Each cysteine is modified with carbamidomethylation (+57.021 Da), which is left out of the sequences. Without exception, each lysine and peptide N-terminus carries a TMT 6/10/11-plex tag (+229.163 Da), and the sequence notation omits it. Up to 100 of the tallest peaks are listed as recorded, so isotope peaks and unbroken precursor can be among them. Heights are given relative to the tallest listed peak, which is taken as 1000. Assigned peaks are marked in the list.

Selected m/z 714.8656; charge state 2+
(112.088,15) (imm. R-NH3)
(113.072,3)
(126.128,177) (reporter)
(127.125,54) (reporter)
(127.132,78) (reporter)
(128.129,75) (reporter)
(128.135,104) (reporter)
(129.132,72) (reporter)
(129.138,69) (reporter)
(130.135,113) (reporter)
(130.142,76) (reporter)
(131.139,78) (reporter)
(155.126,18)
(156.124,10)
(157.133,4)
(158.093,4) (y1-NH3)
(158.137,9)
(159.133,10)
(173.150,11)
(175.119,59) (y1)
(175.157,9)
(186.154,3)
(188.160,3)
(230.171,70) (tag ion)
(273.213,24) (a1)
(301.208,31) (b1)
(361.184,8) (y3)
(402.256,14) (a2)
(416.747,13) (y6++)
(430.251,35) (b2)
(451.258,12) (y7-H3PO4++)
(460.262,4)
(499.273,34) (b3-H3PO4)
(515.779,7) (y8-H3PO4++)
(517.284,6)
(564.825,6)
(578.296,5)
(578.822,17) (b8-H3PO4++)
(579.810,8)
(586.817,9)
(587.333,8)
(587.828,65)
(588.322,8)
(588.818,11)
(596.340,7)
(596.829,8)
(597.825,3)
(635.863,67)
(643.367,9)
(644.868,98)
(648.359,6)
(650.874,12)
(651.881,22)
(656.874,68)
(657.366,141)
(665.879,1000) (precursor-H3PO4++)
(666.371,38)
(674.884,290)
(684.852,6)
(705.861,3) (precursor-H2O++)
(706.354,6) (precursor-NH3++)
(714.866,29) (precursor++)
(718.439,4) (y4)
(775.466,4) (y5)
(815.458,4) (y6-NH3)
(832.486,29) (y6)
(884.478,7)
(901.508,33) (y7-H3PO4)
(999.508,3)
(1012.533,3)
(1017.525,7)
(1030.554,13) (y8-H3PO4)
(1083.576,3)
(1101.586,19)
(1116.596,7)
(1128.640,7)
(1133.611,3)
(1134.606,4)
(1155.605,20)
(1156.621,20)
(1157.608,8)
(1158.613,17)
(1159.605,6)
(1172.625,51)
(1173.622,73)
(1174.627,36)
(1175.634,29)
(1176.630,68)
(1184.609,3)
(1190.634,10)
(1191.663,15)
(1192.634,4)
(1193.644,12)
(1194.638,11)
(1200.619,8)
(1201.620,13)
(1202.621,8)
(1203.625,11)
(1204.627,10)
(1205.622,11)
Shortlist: {"AES[Phospho]GGKGER": 0.99}
PTMs: phosphorylation on S3; Formula: C50[13C]8H100N15[15N]2O22P; Monoisotopic mass: 1427.7176 Da; Precursor mass error: -0.6 ppm; Protein's organism: Mus musculus; Precursor neutral mass: 1427.717 Da

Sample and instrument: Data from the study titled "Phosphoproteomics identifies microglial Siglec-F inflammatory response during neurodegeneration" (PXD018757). The analysed material came from Mus musculus. The enzyme used for digestion was trypsin. How were the ions fragmented? By HCD.